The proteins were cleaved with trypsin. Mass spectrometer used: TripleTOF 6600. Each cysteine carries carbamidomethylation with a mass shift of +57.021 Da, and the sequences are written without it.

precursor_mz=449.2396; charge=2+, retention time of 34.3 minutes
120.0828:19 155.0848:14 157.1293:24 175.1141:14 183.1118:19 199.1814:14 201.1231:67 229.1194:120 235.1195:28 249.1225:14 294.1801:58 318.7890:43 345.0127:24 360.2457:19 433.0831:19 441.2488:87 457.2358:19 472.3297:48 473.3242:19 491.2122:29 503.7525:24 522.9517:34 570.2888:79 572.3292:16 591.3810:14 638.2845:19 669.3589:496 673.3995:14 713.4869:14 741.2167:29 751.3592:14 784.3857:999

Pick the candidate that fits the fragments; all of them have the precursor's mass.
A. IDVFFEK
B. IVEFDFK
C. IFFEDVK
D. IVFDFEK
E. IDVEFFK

Best fit: E

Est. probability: 99%
What each peak is: 120.0828 = imm F | 201.1231 = a2+ | 229.1194 = b2+ | 294.1801 = y2+ | 441.2488 = y3+ | 457.2358 = b4+ | 491.2122 = internal-DVEF | 570.2888 = y4+ | 669.3589 = y5+ | 751.3592 = b6+ | 784.3857 = y6+